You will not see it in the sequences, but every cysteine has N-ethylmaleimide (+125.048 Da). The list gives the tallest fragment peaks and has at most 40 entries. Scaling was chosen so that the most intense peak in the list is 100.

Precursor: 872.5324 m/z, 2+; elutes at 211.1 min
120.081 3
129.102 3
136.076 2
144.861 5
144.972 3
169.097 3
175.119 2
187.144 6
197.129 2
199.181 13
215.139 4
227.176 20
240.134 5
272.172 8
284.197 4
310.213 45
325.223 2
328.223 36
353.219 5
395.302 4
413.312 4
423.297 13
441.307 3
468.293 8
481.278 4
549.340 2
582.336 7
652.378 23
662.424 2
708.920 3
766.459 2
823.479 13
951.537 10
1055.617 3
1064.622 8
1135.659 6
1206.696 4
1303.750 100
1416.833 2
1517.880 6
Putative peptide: IITIPAALQGLANPVPR
Certainty: 90%
Modified residues: none | Elemental formula: C80H138N22O21 | Precursor error: +5.5 ppm | Explained intensity: 92% | Neutral mass: 1743.050 Da
Annotated peaks:
120.081 3 ?
129.102 3 ?
136.076 2 ?
144.861 5 ?
144.972 3 ?
169.097 3 PA internal
175.119 2 y1
187.144 6 IT-CO internal
197.129 2 PV internal
199.181 13 a2
215.139 4 IT internal
227.176 20 b2
240.134 5 PAA internal
272.172 8 y2
284.197 4 ?
310.213 45 b3-H2O
325.223 2 ?
328.223 36 b3
353.219 5 IPAA internal
395.302 4 ?
413.312 4 a4
423.297 13 b4-H2O
441.307 3 b4
468.293 8 y4
481.278 4 PAALQ internal
549.340 2 ?
582.336 7 y5
652.378 23 y13++
662.424 2 b7-H2O
708.920 3 y14++
766.459 2 y7
823.479 13 y8
951.537 10 y9
1055.617 3 ?
1064.622 8 y10
1135.659 6 y11
1206.696 4 y12
1303.750 100 y13
1416.833 2 y14
1517.880 6 y15

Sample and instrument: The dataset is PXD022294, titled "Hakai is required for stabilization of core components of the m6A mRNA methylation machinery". The analysed material came from Drosophila melanogaster. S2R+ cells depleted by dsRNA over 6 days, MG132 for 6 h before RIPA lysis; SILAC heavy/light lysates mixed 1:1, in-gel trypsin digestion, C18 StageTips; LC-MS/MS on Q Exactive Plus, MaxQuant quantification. Sample details: strain: S2R+; material: cells; genotype: control knockdown (lacZ dsRNA). Enzyme: trypsin. Run on Q Exactive Plus, fragmented with HCD.